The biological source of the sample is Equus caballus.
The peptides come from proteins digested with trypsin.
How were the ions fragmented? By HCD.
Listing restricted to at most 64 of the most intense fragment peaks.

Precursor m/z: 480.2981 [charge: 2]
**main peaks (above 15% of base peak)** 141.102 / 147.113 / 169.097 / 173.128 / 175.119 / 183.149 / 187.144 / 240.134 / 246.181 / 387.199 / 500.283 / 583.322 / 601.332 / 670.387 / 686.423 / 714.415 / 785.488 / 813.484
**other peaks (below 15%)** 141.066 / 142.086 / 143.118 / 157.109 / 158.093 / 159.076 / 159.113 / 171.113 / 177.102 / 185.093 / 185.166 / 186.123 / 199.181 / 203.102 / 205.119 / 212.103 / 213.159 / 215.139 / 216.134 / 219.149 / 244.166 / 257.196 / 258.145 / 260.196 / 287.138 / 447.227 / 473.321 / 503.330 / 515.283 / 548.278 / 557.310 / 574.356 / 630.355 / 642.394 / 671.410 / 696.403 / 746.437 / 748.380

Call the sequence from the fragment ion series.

The neutral mass of the precursor (m/z 480.2981, 2+) is 958.582 Da.

b ions in order from the N-terminus, measured from a proton (1.007):
b ion 387.199: +386.192 = a gap, not read here
b ion 500.283: +113.084 = L/I
b ion 601.332: +101.049 = T
b ion 714.415: +113.083 = L/I
b ion 813.484: +99.069 = V
From the final b ion to the whole peptide (MH+ minus water): 128.09 = K

Combined: <gap 386.192>LTLVK. These steps give only the mass of each gap. Read L as L or I.

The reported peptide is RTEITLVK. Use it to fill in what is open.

RTE accounts for the 386.192 gap (calc. 386.191).
Total: 958.581 Da calculated, 958.582 Da from the precursor.

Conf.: 0.99
What each peak is: y1 147.113 | y2 246.181 | b3 387.199 | b4 500.283 | b5 601.332 | b6 714.415 | b7 813.484 | b5-H2O 583.322 | b6-H2O 696.403 | a6 686.423 | a7 785.488 | internal LV-CO 185.166 | internal IT-CO 187.144 | internal LV 213.159 | internal IT 215.139